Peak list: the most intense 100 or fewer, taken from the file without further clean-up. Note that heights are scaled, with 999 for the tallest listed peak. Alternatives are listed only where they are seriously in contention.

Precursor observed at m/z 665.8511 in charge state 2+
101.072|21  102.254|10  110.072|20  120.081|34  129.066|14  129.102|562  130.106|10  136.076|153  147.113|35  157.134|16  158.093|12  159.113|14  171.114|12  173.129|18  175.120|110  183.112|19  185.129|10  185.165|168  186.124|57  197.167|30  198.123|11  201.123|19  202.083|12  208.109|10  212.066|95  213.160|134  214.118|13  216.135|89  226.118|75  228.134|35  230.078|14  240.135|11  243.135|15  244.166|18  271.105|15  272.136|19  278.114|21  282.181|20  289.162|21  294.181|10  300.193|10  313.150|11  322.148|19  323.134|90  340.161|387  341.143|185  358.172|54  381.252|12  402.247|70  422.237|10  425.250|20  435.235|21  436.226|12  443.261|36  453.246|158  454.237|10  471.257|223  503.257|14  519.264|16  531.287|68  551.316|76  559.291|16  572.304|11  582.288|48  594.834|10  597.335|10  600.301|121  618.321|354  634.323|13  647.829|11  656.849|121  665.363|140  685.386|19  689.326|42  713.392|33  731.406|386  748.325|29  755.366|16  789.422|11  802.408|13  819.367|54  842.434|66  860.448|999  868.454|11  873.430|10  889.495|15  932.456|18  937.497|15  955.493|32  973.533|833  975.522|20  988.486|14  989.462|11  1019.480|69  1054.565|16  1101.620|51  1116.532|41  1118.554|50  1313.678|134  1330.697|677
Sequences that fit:
* VLVSLANDGM[+15.9949]APK (confidence 0.90)
Elemental formula: C57H99N15O19S | Intensity explained: 25% | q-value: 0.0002 | Measured neutral mass: 1329.688 Da | Order not shown by the fragments: V1-L2, N7-D8, G9-A11
Fragment annotation:
precursor	1330.70
y1-H2O	129.10
a2	185.17
b2	213.16
precursor-H2O^2	656.85
y10	1019.48
y8	819.37
y11	1118.55
y1	147.11
y7	748.33
y9	932.46
y2	244.17
y8-CH4SO	755.37
y5	519.26
b4-H2O	381.25
y9-CH4SO	868.45
y1-H2O 13C	130.11

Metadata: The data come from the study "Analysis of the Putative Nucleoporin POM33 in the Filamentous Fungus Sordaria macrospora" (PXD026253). Species of origin: Sordaria macrospora. The study asks which proteins interact with the putative nucleoporin POM33 in Sordaria macrospora, and whether it anchors the STRIPAK complex. TagRFP-T pulldowns from a POM33-TagRFP-T complemented deletion strain were compared with a free TagRFP-T control strain, with three biological replicates in two independent experiments, followed by label-free quantification. Recorded for this sample: material: mycelium; medium: biomalt maize medium (BMM), liquid; time: 3 days growth; extract: anti-TagRFP-T pulldown, in-gel tryptic digest. The protease here was trypsin. For these measurements the instrument was Q Exactive HF. Processing: isotope clusters collapsed and converted to charge 1; other peaks left as measured.